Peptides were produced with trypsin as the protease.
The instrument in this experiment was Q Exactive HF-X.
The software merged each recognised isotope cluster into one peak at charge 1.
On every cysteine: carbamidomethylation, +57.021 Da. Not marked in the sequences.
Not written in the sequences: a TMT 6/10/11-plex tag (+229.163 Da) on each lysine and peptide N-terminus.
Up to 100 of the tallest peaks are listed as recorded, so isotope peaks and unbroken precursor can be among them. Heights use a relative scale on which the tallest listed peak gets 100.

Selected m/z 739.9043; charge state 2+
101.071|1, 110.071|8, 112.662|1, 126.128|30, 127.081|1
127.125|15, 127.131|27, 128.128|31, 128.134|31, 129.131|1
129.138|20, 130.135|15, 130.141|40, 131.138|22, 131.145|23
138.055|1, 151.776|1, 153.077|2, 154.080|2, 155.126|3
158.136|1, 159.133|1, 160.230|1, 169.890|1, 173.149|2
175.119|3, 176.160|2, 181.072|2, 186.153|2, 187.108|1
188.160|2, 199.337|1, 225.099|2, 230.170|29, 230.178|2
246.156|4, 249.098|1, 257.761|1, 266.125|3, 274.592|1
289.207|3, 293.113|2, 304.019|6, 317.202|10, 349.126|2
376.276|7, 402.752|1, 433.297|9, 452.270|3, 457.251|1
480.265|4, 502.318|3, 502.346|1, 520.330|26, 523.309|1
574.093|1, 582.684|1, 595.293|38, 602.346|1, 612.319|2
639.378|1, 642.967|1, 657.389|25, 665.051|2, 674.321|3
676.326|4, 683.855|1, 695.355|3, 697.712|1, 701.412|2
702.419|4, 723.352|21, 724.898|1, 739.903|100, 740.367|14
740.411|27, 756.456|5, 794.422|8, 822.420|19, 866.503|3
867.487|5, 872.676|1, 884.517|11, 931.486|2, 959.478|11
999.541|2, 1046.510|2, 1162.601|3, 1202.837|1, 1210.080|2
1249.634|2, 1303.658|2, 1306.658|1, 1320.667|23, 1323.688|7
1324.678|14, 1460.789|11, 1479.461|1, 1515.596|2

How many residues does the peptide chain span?
9 residues in total.

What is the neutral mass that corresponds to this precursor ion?
1477.794 Da, obtained as 2 × (m/z − 1.00728).

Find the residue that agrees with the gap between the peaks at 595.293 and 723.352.
Taking the difference yields 128.059, in agreement with glutamine (Q), residue mass 128.059.

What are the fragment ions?
y1 at 376.276, y2 at 433.297, y3 at 520.330, y4 at 657.389, y5 at 756.456, y6 at 884.517, y7 at 999.541, y8 at 1162.601, b1 at 317.202, b2 at 480.265, b3 at 595.293, b4 at 723.352, b5 at 822.420, b6 at 959.478, b7 at 1046.510, y3-H2O at 502.318, y4-H2O at 639.378, y6-H2O at 866.503, y6-NH3 at 867.487, a1 at 289.207, a2 at 452.270, a4 at 695.355, a5 at 794.422, a6 at 931.486, precursor^2 at 739.903, int(HS) at 225.099, immonium Q at 101.071, immonium H at 110.071, whole tag at 230.170, reporter ion at 126.128, reporter ion at 127.125, reporter ion at 127.131, reporter ion at 128.128, reporter ion at 128.134, reporter ion at 129.131, reporter ion at 129.138, reporter ion at 130.135, reporter ion at 130.141, reporter ion at 131.138, reporter ion at 131.145, precursor^2 M+1 at 740.411

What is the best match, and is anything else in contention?
  SYDQVHSGK (confident)

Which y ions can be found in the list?
y1, y2, y3, y4, y5, y6, y7 and y8.